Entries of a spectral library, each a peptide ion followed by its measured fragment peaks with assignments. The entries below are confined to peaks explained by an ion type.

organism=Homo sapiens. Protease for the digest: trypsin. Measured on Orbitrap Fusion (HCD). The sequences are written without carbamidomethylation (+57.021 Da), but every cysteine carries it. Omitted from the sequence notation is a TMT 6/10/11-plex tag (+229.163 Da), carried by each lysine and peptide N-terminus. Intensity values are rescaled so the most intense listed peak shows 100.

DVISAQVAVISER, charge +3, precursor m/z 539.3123
143.1173 17 internal VA-28
158.0917 30 y1-17
159.0760 17 internal SA
171.1124 21 internal VA
175.1182 78 y1
200.1030 10 internal AQ
217.0809 13 internal SE
230.1696 98 tag ion
287.1347 15 y2-17
374.1660 16 y3-17
391.1906 27 y3
444.2627 64 b2
504.2753 52 y4
529.3491 10 a3
557.3487 53 b3
603.3467 60 y5
626.3689 61 b4-18
644.3797 65 b4
674.3809 100 y6
697.4089 17 b5-18
715.4162 44 b5
773.4518 38 y7
815.4753 12 a6
843.4724 62 b6
901.5042 10 y8
Posterior probability: 99%

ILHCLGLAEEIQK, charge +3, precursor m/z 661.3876
133.0426 44 imm(C(cam))
171.1113 3 internal LG
185.1279 4 internal LA
201.0869 9 internal AE
230.1693 36 tag ion
242.1507 3 internal IQ
246.1269 7 internal CL-28
259.0934 6 internal EE
274.1205 3 internal CL
297.2013 30 b3^2
315.2574 6 a1
330.1295 5 internal AEE
331.1437 11 internal CLG
343.2542 18 b1
376.2745 44 y1
377.2173 80 b4^2
433.7588 17 b5^2
456.3375 52 b2
462.2696 100 b6^2
486.3200 7 y2-18
487.3064 18 y2-17
504.3334 57 y2
518.8131 20 b7^2
554.3291 6 b8^2
554.8284 7 b8^2 13C
565.4003 13 a3
593.3959 52 b3
617.4175 31 y3
618.8537 6 b9^2
725.4292 9 a4
728.4515 5 y4-18
729.4404 3 y4-17
746.4576 18 y4
753.4243 10 b4
857.4860 5 y5-18
866.5114 6 b5
875.5042 19 y5
923.5405 13 b6
946.5306 20 y6
1036.6177 3 b7
1116.6492 9 y8
Posterior probability: 99%

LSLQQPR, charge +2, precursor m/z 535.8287
158.0916 24 y1-17
175.1186 26 y1
201.1240 5 internal SL
230.1695 100 tag ion
255.1439 64 y2-17
257.1241 13 internal QQ
272.1705 30 y2
315.2582 19 a1
329.1797 6 internal SLQ
343.2504 27 b1
400.2306 5 y3
412.2722 5 b2-18
430.2838 36 b2
515.3759 9 a3
525.3555 5 b3-18
528.2833 6 y4
543.3686 58 b3
641.3722 11 y5
643.4299 14 a4
671.4271 58 b4
728.4034 48 y6
771.4921 10 a5
799.4839 23 b5
Posterior probability: 98%